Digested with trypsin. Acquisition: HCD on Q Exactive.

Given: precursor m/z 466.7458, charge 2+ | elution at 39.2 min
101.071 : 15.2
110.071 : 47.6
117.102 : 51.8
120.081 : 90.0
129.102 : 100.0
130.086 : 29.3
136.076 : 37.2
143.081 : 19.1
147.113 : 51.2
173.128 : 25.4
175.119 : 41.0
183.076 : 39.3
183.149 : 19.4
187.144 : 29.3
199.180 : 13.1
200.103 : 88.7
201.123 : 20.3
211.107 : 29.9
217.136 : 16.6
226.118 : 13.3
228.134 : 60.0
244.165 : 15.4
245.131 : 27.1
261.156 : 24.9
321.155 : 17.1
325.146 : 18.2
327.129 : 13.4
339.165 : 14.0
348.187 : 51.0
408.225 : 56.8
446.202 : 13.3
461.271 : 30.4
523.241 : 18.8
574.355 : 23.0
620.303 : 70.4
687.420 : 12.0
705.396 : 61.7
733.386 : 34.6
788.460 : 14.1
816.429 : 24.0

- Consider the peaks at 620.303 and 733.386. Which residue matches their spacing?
  The match is leucine or isoleucine (L/I): gap 113.083, residue mass 113.084.

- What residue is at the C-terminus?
  Lysine [K].

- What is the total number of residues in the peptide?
  Length: 9 residues.

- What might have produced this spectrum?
  1. AQLPN[Deamidated]GGFK	99%

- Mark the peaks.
  - 101.07: immonium Q
- 120.08: immonium F
- 129.10: y1-H2O
- 130.09: y1-NH3
- 147.11: y1
- 183.08: b2-NH3
- 200.10: b2
- 327.13: int(PN[Deamidated]GG)
- 408.23: y4
- 620.30: y6
- 733.39: y7

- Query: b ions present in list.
  b2.

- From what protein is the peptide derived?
  RRP12-like protein (CG2691, Q9VYA7), residues 1190 to 1198 (not unique: other genes encoding it, 1).

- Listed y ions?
  y1, y4, y6 and y7.

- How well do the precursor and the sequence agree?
  A theoretical m/z of 466.7454 puts the error at +0.8 ppm.